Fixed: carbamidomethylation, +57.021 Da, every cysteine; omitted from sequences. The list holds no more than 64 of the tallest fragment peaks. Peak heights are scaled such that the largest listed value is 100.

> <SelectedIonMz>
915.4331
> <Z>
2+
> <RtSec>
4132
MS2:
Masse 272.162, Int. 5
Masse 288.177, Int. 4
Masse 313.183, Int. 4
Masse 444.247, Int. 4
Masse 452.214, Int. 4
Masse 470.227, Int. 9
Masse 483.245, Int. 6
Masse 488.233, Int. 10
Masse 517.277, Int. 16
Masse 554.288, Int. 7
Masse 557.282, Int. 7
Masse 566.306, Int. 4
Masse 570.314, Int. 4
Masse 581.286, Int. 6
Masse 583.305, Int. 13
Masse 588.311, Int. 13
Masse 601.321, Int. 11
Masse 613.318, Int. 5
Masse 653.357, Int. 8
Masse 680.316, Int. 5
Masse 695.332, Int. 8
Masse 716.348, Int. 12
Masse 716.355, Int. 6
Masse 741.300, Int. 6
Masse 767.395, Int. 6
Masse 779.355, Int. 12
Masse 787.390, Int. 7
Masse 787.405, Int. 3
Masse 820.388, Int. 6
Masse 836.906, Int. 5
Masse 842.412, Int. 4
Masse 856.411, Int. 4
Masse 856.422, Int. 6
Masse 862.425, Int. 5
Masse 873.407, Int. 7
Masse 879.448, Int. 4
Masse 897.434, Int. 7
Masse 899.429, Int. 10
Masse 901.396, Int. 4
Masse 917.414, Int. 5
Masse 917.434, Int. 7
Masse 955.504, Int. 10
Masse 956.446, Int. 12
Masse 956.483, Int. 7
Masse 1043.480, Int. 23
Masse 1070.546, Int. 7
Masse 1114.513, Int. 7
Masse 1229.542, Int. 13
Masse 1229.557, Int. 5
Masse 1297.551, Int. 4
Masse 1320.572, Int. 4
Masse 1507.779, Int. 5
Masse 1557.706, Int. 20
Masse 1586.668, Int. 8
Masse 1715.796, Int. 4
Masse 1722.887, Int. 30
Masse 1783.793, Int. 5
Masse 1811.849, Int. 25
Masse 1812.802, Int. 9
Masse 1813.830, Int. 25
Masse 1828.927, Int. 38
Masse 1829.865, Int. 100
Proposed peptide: GTITDLDASGGFNADFTK
Confidence in the match: 99%
Modifications: none
Theoretical neutral mass: 1828.8479 Da
Mass error: +2.0 ppm
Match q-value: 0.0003
Protein match: Uncharacterized protein (PSV3_00297, A0AAF0AN79)
Observed mass: 1828.852 Da
Identified fragments: 1829.87 = prec, 1043.48 = y10, 583.31 = b6-H2O, 1229.54 = y12, 716.35 = b7, 956.45 = y9, 601.32 = b6, 488.23 = b5, 899.43 = y8, 470.23 = b5-H2O, 695.33 = y6, 787.39 = b8, 1114.51 = y11, 581.29 = y5, 272.16 = b3, 842.41 = y7, 856.41 = b9-H2O

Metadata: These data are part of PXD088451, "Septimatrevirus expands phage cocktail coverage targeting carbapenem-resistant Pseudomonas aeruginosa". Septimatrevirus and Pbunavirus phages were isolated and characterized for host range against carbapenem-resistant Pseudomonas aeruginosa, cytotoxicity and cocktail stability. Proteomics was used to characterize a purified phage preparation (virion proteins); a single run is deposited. The digestion used trypsin. Mass spectrometer used: timsTOF HT.